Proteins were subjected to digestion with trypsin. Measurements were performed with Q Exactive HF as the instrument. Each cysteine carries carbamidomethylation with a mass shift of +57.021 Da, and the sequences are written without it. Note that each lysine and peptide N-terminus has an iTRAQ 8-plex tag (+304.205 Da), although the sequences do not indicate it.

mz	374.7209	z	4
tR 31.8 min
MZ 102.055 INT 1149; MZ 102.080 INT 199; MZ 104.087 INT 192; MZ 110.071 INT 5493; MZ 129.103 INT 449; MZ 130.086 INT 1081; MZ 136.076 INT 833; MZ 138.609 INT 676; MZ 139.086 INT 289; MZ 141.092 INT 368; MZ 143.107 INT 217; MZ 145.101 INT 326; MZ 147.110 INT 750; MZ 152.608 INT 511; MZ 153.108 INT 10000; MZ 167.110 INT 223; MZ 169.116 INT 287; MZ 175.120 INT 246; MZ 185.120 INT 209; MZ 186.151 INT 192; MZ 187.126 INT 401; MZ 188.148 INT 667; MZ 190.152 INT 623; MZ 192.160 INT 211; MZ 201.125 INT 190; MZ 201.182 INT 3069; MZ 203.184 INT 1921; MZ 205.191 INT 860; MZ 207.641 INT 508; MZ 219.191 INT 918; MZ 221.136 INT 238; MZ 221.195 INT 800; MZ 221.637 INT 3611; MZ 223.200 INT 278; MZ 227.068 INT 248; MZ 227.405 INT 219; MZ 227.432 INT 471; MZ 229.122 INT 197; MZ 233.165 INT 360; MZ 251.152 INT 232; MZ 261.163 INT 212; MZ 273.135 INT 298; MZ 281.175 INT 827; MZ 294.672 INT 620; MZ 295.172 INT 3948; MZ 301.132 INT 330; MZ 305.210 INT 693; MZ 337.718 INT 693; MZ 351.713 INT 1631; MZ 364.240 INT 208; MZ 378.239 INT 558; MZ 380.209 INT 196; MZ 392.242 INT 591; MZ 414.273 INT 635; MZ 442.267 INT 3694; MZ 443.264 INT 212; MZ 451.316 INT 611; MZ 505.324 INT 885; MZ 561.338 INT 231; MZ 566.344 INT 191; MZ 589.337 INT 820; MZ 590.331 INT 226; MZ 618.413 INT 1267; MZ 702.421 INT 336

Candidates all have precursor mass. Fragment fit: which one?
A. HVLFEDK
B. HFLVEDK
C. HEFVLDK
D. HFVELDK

HFLVEDK, choice B.

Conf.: 90%
Fragment matches: 102.055 [imm E]; 110.071 [imm H]; 221.637 [b1^2+]; 295.172 [b2^2+]; 305.210 [tag ion]; 351.713 [b3^2+]; 392.242 [b4-H2O^2+]; 414.273 [a1]; 442.267 [b1]; 451.316 [y1]; 561.338 [a2]; 566.344 [y2]; 589.337 [b2]; 702.421 [b3]